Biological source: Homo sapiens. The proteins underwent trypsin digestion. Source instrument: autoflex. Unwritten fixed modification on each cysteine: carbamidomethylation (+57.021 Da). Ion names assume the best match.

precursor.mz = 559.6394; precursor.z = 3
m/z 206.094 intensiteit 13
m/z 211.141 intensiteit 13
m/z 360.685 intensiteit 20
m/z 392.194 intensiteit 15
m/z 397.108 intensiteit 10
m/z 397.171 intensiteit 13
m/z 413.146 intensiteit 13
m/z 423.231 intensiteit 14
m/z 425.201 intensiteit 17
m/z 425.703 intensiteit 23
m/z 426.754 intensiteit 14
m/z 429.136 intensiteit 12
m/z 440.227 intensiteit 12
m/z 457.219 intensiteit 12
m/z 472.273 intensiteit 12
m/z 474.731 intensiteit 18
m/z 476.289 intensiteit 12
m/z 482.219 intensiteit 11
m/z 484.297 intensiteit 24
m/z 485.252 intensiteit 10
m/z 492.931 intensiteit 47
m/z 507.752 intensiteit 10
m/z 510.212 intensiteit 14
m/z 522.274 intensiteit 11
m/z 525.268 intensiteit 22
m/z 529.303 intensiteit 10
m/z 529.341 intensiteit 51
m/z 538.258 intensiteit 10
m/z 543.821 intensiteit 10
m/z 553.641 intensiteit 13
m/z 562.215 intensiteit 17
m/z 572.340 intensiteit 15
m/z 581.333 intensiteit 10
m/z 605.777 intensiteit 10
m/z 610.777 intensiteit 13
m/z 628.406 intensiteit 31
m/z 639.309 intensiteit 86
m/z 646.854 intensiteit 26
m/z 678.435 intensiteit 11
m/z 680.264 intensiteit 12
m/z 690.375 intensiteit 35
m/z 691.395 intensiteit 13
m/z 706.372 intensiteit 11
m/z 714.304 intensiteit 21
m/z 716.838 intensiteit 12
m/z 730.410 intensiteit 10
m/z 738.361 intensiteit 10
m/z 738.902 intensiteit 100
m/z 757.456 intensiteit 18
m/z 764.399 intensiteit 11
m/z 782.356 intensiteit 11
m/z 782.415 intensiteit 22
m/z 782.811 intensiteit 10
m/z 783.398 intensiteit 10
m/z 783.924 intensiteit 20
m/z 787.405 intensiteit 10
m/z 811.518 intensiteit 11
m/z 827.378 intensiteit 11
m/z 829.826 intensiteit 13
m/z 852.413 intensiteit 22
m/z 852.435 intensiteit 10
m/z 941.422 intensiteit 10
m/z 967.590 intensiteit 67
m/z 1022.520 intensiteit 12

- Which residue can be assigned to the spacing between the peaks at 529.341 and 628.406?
  A difference of 99.065 is observed; it matches valine (V), residue mass 99.068.

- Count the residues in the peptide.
  16 amino acid residues.

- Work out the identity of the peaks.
  529.341 = y5 | 628.406 = y6 | 757.456 = y7 | 967.590 = y9 | 484.297 = y9²⁺ | 581.333 = y11²⁺ | 646.854 = y12²⁺ | 690.375 = y13²⁺ | 738.902 = y14²⁺ | 492.931 = y14³⁺ | 782.415 = y15²⁺ | 525.268 = b10²⁺ | 543.821 = y10-H2O²⁺ | 572.340 = y11-H2O²⁺ | 553.641 = p-H2O³⁺ | 510.212 = internal-PSMGH

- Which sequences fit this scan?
  LSPSMGHPLEVGLALR
Est. probability: 99%